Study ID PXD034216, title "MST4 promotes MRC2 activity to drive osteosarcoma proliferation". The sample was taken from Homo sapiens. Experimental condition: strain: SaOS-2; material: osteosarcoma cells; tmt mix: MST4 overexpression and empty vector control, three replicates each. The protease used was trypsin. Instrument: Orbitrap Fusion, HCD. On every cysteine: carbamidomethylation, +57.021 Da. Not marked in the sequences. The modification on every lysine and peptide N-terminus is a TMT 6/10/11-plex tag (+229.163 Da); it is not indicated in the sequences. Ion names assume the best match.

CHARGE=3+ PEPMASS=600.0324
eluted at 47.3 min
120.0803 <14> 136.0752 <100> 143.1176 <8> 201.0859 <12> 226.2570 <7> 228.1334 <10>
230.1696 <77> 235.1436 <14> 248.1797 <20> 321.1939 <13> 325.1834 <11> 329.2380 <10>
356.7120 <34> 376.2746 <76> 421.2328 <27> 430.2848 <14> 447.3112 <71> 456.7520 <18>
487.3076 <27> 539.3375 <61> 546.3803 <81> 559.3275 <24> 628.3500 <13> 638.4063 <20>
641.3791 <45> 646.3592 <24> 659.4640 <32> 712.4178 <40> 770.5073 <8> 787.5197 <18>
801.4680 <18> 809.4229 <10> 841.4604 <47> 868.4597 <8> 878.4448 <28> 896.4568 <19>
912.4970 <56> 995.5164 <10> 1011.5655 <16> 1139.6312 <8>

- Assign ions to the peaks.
  201.0859 AE internal
228.1334 VQ internal
230.1696 intact tag
329.2380 b1
376.2746 y1
430.2848 b2
447.3112 y2
487.3076 b3
546.3803 y3
641.3791 b5
659.4640 y4
712.4178 b6
787.5197 y5
841.4604 b7
912.4970 b8
1011.5655 b9
1139.6312 b10

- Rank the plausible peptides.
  {"VTGPGAEAVQIVAK": "99%"}

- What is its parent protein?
  PHD finger protein 21A (PHF21A, Q96BD5), residues 186 to 199.

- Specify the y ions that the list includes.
  y1, y2, y3, y4 and y5.

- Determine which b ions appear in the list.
  b1, b2, b3, b5, b6, b7, b8, b9 and b10.

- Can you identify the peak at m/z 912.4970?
  The peak at m/z 912.4970 is b8: the first 8 residues (VTGPGAEA), charge 1+.